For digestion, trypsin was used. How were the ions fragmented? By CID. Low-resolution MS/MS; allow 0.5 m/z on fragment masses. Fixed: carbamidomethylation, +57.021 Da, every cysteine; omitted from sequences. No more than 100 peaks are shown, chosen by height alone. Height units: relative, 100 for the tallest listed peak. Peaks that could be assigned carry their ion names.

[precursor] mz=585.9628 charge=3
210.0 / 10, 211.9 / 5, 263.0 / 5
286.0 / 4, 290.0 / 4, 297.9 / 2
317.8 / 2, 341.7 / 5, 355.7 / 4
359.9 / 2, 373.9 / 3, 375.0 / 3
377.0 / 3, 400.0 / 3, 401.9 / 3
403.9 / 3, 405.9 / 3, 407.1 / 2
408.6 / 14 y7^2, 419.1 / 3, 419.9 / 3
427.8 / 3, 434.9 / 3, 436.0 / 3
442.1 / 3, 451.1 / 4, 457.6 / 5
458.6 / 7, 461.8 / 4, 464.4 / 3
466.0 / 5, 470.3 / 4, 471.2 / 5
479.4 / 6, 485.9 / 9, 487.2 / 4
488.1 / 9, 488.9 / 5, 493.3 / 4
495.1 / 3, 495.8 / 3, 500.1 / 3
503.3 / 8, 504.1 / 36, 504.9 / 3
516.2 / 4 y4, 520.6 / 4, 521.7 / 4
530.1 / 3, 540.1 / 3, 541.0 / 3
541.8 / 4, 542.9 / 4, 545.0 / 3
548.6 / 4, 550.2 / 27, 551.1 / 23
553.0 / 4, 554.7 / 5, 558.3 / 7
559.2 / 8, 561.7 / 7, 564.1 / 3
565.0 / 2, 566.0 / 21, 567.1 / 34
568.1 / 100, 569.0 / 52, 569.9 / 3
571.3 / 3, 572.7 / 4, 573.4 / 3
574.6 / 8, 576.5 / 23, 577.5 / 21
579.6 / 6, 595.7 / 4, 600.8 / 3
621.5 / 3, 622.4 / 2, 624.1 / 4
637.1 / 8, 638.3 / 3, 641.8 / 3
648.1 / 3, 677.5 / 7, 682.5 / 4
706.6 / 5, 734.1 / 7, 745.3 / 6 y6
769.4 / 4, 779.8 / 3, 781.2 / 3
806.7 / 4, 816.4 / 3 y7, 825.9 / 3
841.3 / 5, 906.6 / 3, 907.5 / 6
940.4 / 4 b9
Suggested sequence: ETDPLVDAVADNLLDR (confidence 90%)
PTMs: none
Matched intensity: 4%
Bonds covered: 3 of 15
Measured neutral mass: 1754.867 Da
Order taken from the database: E1-V9, D11-N12, L13-R16